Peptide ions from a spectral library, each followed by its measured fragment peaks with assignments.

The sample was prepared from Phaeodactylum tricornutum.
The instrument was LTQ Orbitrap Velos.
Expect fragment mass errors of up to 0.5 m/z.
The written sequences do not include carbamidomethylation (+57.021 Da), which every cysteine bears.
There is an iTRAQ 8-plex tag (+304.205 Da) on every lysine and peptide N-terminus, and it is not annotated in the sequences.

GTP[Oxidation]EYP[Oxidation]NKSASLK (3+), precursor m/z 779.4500
824.48 <999>; 677.88 <554>; 418.30 <381>; 742.95 <365>; 881.02 <359> [y10++];
824.98 <342>; 548.37 <309> [b7++ or a3+]; 692.42 <250>; 1241.67 <235> [y6+]; 564.32 <234> [y2+];
943.50 <229> [b12++]; 648.91 <224>; 219.19 <203>; 1961.88 <191>; 715.43 <169>;
881.52 <168>; 451.32 <165> [y1+]; 621.34 <161> [y6++]; 1056.58 <152>; 201.18 <144>;
1817.69 <141>; 528.80 <135>; 743.45 <134>; 1354.75 <132>; 678.38 <131> [y7++];
923.54 <123>; 616.40 <121>; 994.59 <117>; 754.38 <112>; 472.26 <108>;
969.44 <108>; 1127.62 <101>; 823.98 <95>; 715.94 <94>; 136.08 <90> [imm. Y];
328.11 <88>; 937.47 <88> [y11++]; 868.40 <87> [b5+]; 824.38 <87>; 1024.04 <87>;
937.06 <79>; 1100.59 <78>; 529.30 <78>; 896.52 <75>; 273.62 <73>;
1023.53 <66>; 937.57 <63>; 753.88 <62>; 276.07 <62>; 706.40 <62>;
221.19 <58>; 519.35 <58>; 1068.43 <58>; 1467.85 <56>; 175.12 <55>;
1334.65 <55>; 562.84 <55>; 879.03 <55>; 775.44 <55>; 145.11 <55>;
145.10 <53>; 656.71 <52>; 657.61 <52>; 305.21 <50>
Reliability: 95%